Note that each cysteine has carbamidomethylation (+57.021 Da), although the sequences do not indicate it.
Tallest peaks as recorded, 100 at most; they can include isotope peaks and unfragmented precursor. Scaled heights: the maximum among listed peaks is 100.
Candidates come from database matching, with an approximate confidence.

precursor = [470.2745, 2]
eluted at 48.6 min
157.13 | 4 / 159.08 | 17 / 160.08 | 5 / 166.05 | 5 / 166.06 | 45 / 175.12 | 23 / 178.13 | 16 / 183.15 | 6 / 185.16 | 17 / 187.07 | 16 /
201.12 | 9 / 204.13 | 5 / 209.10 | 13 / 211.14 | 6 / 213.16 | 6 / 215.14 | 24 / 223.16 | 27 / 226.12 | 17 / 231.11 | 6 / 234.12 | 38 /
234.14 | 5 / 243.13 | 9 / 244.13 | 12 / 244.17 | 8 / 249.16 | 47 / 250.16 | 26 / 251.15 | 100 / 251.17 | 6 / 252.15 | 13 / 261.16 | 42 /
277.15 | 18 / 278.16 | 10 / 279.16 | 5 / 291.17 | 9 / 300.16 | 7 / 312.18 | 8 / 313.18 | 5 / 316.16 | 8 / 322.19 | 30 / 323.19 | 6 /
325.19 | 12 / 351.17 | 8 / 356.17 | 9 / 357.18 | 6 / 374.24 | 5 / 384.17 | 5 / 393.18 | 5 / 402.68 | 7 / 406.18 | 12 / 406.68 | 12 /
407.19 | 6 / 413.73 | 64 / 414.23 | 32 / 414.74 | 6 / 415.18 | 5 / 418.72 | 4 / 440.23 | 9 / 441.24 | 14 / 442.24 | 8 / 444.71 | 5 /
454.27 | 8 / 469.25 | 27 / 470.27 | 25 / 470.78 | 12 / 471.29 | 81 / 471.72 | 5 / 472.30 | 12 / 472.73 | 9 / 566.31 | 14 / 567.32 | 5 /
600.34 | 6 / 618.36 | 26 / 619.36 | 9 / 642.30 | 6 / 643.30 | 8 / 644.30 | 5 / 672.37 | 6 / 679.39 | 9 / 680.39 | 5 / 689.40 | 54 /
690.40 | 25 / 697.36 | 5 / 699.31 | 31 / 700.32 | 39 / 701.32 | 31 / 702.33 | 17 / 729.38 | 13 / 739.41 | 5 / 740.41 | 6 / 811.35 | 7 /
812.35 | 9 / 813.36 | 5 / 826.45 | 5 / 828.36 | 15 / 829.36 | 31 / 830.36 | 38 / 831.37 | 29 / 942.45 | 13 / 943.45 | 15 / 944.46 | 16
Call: LHAFPLNK (fairly high, 95%)
Chemical formula: C45H70N12O10; Intensity explained: 35%; Cleavages seen: 5 of 7; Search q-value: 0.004; Source protein: Alpha/beta hydrolase (EYH37_03085, A0A9D0YPE3); Residues: 15-22; Organism: Aquifex aeolicus; Precursor neutral mass: 938.534 Da; Order not shown by the fragments: F4-P5, N7-K8
Assignments: 261.16 = y2+ | 374.24 = y3+ | 618.36 = y5+ | 689.40 = y6+ | 826.45 = y7+ | 413.73 = y7++ | 251.15 = b2+ | 322.19 = b3+ | 566.31 = b5+ | 679.39 = b6+ | 244.13 = y2-NH3+ | 454.27 = y4-NH3+ | 672.37 = y6-NH3+ | 223.16 = a2+ | 470.27 = prec++ | 316.16 = int AFP | 325.19 = int PLN | 356.17 = int HAF | 252.15 = b2+ isotope | 323.19 = b3+ isotope | 414.23 = y7++ isotope | 414.74 = y7++ 2nd isotope | 567.32 = b5+ isotope | 619.36 = y5+ isotope | 680.39 = b6+ isotope | 690.40 = y6+ isotope

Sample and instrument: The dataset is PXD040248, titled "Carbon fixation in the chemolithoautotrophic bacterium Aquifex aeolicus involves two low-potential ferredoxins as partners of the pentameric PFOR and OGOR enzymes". Source species: Aquifex aeolicus. Sample conditions: strain: VF5; material: cells; medium: SME mineral medium with H2/CO2 and thiosulfate; time: late exponential phase; extract: soluble fraction. Cleavage enzyme: trypsin. Tandem mass spectra were obtained on Q Exactive by means of HCD fragmentation.